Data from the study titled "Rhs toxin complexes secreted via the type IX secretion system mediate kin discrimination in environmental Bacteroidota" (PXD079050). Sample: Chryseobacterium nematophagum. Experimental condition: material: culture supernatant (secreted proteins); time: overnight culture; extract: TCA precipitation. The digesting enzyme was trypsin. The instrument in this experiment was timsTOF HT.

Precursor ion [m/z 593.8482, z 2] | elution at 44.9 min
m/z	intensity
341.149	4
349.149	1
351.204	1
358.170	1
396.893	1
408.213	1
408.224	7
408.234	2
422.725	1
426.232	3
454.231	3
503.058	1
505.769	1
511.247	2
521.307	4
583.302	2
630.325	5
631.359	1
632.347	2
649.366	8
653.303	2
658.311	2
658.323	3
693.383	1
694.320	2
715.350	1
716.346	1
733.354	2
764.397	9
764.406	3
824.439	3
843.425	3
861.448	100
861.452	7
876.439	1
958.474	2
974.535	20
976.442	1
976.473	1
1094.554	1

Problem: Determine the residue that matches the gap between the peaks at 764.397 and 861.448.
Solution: Gap of 97.051 observed, consistent with residue mass 97.053 for proline (P).

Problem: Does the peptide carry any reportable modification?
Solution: No modifications to list.

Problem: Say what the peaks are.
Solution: 351.204 = y3 +FGK, 408.224 = y4 +G, 521.307 = y5 +I, 649.366 = y6 +Q, 764.397 = y7 +D, 861.448 = y8 +P, 974.535 = y9 +I, 632.347 = y6-NH3, 843.425 = y8-H2O, 341.149 = int(PDQ), 454.231 = int(IPDQ), 658.323 = int(PDQIGF)

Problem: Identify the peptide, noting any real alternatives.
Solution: VIIPDQIGFGK (99%)